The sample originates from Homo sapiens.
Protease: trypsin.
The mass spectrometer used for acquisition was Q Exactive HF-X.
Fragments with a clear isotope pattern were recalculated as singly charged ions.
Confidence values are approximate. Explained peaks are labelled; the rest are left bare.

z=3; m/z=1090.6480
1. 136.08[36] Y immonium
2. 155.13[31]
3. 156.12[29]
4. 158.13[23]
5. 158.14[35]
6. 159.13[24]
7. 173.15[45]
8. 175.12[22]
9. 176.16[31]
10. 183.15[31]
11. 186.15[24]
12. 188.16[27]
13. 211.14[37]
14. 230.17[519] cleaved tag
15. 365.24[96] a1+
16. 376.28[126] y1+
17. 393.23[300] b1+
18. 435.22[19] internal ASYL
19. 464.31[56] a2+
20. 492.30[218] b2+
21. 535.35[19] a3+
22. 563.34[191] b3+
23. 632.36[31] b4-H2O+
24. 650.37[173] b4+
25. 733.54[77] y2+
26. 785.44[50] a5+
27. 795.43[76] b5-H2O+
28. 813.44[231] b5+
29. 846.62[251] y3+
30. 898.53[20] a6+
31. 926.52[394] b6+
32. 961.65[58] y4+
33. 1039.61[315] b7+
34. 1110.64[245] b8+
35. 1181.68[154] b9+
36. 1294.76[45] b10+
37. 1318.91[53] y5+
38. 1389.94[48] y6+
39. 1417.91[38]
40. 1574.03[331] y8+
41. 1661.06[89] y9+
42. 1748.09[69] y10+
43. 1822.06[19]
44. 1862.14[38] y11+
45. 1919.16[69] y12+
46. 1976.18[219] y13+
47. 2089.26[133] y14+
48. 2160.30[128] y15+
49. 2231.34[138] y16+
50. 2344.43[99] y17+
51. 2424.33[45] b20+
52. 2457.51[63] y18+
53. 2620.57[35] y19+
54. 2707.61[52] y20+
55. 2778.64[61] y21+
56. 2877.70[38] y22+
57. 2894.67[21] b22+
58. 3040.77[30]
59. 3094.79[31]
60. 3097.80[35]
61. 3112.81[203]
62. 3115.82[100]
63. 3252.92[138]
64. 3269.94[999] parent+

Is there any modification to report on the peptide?
Yes - a TMT 6/10/11-plex tag on the N-terminus, a TMT 6/10/11-plex tag on K19, a TMT 6/10/11-plex tag on K22 and a TMT 6/10/11-plex tag on K23.

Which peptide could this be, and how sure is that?
* [TMT6plex]-YVASYLLAALGGNSSPSAK[TMT6plex]DIK[TMT6plex]K[TMT6plex] (near certain)

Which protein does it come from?
Large ribosomal subunit protein P2 (RPLP2, P05387), residues 3 to 25.